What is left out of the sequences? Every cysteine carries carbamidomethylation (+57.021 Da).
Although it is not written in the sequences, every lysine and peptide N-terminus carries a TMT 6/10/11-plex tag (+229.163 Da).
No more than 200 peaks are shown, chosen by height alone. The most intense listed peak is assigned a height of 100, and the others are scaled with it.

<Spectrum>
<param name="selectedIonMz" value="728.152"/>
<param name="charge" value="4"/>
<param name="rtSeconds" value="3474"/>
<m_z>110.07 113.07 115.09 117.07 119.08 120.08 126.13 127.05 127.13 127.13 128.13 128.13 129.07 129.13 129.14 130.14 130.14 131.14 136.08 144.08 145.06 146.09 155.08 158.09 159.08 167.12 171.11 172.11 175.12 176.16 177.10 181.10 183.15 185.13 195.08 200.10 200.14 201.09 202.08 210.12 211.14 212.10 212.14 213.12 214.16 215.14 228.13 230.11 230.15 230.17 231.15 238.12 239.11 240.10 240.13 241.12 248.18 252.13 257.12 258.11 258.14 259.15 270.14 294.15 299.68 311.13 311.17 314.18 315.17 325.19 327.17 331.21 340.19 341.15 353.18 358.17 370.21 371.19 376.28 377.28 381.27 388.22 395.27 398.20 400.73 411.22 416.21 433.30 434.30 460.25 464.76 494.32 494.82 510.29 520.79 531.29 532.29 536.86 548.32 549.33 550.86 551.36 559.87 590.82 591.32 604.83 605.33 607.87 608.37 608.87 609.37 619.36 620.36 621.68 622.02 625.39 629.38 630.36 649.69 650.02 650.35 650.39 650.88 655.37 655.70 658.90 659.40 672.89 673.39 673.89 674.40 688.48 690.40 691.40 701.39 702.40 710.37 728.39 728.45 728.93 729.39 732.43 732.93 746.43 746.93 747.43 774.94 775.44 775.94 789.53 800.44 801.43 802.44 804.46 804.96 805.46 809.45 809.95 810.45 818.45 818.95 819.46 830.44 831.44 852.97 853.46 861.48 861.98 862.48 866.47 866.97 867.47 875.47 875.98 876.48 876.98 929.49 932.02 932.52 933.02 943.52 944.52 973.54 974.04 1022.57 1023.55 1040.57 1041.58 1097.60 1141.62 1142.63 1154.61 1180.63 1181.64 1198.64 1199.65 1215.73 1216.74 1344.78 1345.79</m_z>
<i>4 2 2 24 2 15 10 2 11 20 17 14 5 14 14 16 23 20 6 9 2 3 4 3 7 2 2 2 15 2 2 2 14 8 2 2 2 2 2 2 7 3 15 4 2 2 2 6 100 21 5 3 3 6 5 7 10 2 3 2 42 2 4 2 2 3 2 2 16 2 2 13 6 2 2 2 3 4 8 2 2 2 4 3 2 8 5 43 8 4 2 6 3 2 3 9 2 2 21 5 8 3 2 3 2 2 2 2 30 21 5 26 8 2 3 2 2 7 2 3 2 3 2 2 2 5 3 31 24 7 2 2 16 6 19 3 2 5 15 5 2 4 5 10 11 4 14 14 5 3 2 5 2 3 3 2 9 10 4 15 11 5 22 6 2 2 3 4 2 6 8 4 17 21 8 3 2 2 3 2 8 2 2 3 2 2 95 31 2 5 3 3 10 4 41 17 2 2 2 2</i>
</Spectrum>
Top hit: TKTPTLDEFGSNLTQQAADGK - 99%
Calculated monoisotopic mass: 2908.5751 Da | Matched intensity: 46% | Backbone bonds with an ion: 16 of 20 | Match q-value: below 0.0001
Explained peaks:
y2 433.30
b8^2+ 672.89
b7^2+ 608.37
y4 619.36
b8^2+ isotope 673.39
reporter 130.14
b7^2+ isotope 608.87
y3 548.32
tag ion 230.17
b12^2+ isotope 875.98
reporter 127.13
reporter 131.14
reporter 128.13
b12^2+ 875.47
reporter 130.14
internal SNL 315.17
y5 690.40
Imm-F 120.08
y6 818.45
reporter 129.14
b10^2+ 774.94
b10^2+ isotope 775.44
reporter 128.13
reporter 129.13
b9^2+ isotope 746.93
reporter 127.13
b9^2+ 746.43
reporter 126.13
b11-18^2+ isotope 809.95
b11-18^2+ 809.45
b12^2+ 2nd isotope 876.48
y1 376.28
b12-18^2+ isotope 866.97
y2 isotope 434.30
b6^2+ 550.86
y4 isotope 620.36
b8^2+ 2nd isotope 673.89
y5 isotope 691.40
b12-18^2+ 866.47
b5^2+ 494.32
y3 isotope 549.33
internal SNLT 416.21
b10^2+ 2nd isotope 775.94
y6 isotope 819.46
b7^2+ 2nd isotope 609.37
y6-17 801.43
b9^2+ 2nd isotope 747.43
b3^2+ 395.27
b11-18^2+ 2nd isotope 810.45
b12-18^2+ 2nd isotope 867.47
b6^2+ isotope 551.36
b14-17^2+ 974.04
b5^2+ isotope 494.82
b3 789.53
b12^2+ 3rd isotope 876.98
b13^2+ isotope 932.52
b7 1215.73
internal TQQ 358.17
y6-18^2+ 400.73
b2 688.48
b13^2+ 932.02
b8 isotope 1345.79
b8 1344.78
y7-18^2+ 464.76
y6-18 800.44
y7-17 929.49
y1 isotope 377.28
y6-17 isotope 802.44
b8^2+ 3rd isotope 674.40
b14-18^2+ 973.54
b13^2+ 2nd isotope 933.02
b7 isotope 1216.74
internal AAD 258.11

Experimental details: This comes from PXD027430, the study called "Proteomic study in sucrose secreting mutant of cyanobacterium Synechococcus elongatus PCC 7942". The sample under study is from Synechococcus elongatus PCC 7942 = FACHB-805. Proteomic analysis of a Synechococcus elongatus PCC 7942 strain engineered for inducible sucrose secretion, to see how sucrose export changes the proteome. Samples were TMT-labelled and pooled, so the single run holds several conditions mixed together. Proteins were proteolysed with trypsin. The experiment used Q Exactive HF as its mass spectrometer.